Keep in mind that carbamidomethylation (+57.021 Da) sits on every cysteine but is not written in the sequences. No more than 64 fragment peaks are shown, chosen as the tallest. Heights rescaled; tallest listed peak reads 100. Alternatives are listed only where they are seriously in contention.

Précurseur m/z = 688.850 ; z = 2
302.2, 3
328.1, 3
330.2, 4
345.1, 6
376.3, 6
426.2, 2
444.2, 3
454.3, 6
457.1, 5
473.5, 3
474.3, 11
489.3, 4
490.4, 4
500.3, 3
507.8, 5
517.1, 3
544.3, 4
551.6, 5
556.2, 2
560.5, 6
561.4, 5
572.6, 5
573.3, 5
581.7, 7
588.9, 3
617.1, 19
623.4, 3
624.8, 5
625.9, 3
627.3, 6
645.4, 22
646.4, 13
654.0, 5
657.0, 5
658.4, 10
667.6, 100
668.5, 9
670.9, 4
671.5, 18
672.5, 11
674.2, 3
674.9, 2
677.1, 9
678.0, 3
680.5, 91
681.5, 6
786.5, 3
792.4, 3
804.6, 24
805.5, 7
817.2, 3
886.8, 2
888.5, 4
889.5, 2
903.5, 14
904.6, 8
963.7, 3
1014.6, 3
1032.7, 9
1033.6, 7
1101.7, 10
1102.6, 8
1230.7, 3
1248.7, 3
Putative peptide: [+43.0058]-TAEEVDEALTKK [high, 85%] / none of these [very low, 15%]
Formula: C57H97N15O24; Theoretical neutral mass: 1375.6831 Da; Bond coverage: 9 of 11; Species: Bacillus subtilis
Interpreted peaks: 376.3 -> y3; 474.3 -> b4; 489.3 -> y4; 560.5 -> y5; 573.3 -> b5; 617.1 -> y11^2; 671.5 -> y6-H2O; 786.5 -> y7-H2O; 804.6 -> y7; 805.5 -> y7 isotope; 888.5 -> b8; 889.5 -> b8 isotope; 903.5 -> y8; 904.6 -> y8 isotope; 1014.6 -> y9-H2O; 1032.7 -> y9; 1033.6 -> y9 isotope; 1102.6 -> b10; 1230.7 -> b11

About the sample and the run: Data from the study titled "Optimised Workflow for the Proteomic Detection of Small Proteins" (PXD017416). Organism(s): Bacillus subtilis subsp. subtilis str. 168. Recorded for this sample: strain: 168 trp+; material: cells; extract: Lys-C digest; method: LTQ Orbitrap Elite, CID. The spectra were recorded with CID fragmentation. Fragment masses are of low resolution, good to about 0.5 m/z.